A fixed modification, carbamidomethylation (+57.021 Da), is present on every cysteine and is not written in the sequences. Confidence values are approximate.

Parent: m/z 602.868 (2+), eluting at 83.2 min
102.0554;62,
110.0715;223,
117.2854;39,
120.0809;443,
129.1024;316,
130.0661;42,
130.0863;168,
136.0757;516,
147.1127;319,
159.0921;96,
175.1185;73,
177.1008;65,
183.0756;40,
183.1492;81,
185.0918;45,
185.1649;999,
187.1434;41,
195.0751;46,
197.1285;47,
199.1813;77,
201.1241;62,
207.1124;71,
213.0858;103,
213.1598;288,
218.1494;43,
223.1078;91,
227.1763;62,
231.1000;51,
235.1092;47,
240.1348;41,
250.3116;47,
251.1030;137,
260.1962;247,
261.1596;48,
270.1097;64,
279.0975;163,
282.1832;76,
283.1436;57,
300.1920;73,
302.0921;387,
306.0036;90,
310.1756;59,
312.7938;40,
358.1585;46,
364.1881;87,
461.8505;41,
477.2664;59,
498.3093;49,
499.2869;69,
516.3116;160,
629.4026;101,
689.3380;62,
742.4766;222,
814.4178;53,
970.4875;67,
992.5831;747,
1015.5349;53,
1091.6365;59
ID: IVSYLIQQLK
Estimated confidence: very strong, 99%
Other possibilities: none found
Molecular formula: C57H97N13O15 | Theoretical neutral mass: 1203.7227 Da | Explained intensity: 60% | Backbone bonds with an ion: 8 of 9 | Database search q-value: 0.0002 | Order not fixed by the main ion series: none
Peaks accounted for: 147.1127 y1, 260.1962 y2, 516.3116 y4, 629.4026 y5, 742.4766 y6, 992.5831 y8, 1091.6365 y9, 213.1598 b2, 300.1920 b3, 129.1024 y1-H2O, 130.0863 y1-NH3, 499.2869 y4-NH3, 282.1832 b3-H2O, 185.1649 a2, 199.1813 internal LI-CO, 223.1078 internal SY-CO, 227.1763 internal LI, 251.1030 internal SY, 364.1881 internal SYL, 136.0757 imm Y

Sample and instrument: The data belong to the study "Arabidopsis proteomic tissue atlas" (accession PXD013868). The sample derives from Arabidopsis thaliana. The sample: strain: Columbia-0; genotype: wild type. Digested with trypsin. The measurements used Q Exactive HF as the mass spectrometer and HCD for fragmentation.